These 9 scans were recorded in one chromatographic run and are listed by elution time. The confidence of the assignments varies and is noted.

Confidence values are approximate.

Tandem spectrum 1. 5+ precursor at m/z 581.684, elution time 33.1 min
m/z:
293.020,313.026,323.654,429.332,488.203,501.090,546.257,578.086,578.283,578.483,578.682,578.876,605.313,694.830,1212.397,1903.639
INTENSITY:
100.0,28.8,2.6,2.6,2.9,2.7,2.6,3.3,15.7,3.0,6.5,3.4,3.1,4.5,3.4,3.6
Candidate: unidentified

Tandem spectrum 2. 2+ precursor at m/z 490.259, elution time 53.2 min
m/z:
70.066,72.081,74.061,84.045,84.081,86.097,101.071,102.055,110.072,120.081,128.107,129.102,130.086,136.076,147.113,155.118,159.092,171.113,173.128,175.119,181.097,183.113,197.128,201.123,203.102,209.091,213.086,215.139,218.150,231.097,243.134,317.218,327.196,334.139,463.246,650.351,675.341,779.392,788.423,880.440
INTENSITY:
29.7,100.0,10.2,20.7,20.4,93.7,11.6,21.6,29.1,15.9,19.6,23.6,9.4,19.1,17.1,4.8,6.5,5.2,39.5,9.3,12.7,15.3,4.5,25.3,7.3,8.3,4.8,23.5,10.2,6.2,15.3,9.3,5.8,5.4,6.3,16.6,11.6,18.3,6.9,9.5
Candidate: LSEFGVEAK 75%
Ions assigned:
147.113  y1+
218.150  y2+
650.351  y6+
779.392  y7+
201.123  b2+
129.102  y1-H2O+
130.086  y1-NH3+
183.113  b2-H2O+
173.128  a2+
334.139  internal EFG
72.081  V immonium
84.045  E-H2O immonium
84.081  K-NH3 immonium
86.097  L/I immonium
102.055  E immonium
120.081  F immonium

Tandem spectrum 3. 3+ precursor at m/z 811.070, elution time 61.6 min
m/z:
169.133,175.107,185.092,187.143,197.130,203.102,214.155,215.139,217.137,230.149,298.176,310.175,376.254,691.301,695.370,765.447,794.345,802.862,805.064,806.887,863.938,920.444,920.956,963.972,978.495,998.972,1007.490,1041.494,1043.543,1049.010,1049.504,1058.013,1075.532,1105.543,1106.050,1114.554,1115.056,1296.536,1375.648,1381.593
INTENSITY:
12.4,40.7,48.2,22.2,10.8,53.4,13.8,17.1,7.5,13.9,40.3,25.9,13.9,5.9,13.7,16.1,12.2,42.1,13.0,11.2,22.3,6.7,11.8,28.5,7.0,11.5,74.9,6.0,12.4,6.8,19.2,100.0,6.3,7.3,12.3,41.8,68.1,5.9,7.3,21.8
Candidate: not identified

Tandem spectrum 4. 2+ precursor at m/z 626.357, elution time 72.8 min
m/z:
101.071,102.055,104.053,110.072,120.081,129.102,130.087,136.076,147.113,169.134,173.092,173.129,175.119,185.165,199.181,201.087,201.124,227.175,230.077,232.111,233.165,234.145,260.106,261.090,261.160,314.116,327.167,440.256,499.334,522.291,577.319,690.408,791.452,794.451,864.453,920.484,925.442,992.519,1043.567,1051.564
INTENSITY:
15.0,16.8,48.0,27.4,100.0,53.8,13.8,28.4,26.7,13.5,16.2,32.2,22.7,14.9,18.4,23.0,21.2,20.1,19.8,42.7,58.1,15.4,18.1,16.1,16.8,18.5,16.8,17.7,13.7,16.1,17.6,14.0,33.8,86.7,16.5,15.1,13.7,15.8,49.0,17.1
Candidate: TVSGIPSGIPAPR 75%
Ions assigned:
175.119  y1+
440.256  y4+
794.451  y8+
201.124  b2+
327.167  b4-H2O+
173.129  a2+

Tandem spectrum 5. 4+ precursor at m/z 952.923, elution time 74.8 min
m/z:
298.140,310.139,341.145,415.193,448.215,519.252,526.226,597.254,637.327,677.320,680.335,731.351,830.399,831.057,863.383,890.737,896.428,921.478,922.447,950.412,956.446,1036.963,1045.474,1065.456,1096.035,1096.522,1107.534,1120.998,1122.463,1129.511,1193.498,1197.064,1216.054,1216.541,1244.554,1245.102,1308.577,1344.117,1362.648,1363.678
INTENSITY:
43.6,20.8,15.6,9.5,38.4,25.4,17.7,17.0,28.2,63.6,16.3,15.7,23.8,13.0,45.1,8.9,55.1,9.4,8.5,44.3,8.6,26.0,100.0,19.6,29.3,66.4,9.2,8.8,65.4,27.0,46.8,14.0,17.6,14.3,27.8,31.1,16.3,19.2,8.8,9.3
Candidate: none found

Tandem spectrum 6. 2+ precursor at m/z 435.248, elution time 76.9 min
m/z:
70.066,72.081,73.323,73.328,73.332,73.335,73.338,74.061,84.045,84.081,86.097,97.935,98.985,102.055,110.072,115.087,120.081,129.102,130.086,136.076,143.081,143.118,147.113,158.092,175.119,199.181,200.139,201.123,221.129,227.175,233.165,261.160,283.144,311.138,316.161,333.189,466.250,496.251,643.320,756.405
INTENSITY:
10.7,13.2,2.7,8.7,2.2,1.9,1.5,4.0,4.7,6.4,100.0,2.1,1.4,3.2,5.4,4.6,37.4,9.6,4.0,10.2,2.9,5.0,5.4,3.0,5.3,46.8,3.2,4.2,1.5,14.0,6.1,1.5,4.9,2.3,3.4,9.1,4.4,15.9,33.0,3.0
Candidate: LLFYTGR 90%
Ions assigned:
175.119  y1+
333.189  y3+
496.251  y4+
643.320  y5+
756.405  y6+
227.175  b2+
158.092  y1-NH3+
316.161  y3-NH3+
199.181  a2+
233.165  internal LF-CO
261.160  internal LF
283.144  internal FY-CO
311.138  internal FY
74.061  T immonium
86.097  L/I immonium
120.081  F immonium
136.076  Y immonium

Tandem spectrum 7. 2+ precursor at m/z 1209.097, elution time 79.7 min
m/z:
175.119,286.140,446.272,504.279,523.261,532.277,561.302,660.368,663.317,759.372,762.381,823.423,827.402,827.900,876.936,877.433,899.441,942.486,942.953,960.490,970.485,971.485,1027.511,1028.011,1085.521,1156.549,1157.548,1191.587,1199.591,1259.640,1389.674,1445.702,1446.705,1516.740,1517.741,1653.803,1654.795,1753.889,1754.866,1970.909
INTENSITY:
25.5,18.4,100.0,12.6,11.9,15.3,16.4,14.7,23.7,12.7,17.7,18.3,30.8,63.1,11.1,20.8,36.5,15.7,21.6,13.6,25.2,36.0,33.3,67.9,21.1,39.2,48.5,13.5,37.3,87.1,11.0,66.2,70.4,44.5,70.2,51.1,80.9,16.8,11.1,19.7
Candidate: unassigned

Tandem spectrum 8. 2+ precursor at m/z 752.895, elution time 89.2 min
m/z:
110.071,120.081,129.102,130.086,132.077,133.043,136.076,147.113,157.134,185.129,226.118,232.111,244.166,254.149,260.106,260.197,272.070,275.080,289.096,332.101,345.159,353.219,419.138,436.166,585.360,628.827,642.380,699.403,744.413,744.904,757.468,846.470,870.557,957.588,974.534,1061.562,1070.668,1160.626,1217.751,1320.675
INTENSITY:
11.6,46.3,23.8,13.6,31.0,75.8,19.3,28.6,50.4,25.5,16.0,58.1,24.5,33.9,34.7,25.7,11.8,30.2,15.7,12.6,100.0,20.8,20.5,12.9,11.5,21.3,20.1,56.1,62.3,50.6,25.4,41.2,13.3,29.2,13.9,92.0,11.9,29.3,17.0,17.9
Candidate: AIC[Carbamidomethyl]LETEKRQEK 50%
Ions assigned:
147.113  y1+
1160.626  y9+
185.129  b2+
345.159  b3+
129.102  y1-H2O+
130.086  y1-NH3+
157.134  a2+
133.043  C(cam) immonium

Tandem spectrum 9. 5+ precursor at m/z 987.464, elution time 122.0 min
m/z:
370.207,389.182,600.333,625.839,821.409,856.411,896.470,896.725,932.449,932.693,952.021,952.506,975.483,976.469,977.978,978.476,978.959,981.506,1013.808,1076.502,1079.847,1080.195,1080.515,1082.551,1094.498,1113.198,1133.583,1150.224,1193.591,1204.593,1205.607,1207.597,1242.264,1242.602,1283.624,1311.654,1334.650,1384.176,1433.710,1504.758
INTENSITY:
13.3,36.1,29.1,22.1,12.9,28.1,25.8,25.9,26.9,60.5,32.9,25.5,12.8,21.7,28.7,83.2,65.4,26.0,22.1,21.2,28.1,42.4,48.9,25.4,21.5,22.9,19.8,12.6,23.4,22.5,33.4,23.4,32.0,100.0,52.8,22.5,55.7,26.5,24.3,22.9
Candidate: no confident match

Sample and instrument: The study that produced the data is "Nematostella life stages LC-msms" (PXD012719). Sample source (organism): Nematostella vectensis. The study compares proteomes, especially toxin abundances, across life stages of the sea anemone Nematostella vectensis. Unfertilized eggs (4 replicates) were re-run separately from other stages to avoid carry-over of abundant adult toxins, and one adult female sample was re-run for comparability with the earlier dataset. For digestion, trypsin was used. MS instrument: Q Exactive | fragmentation: HCD.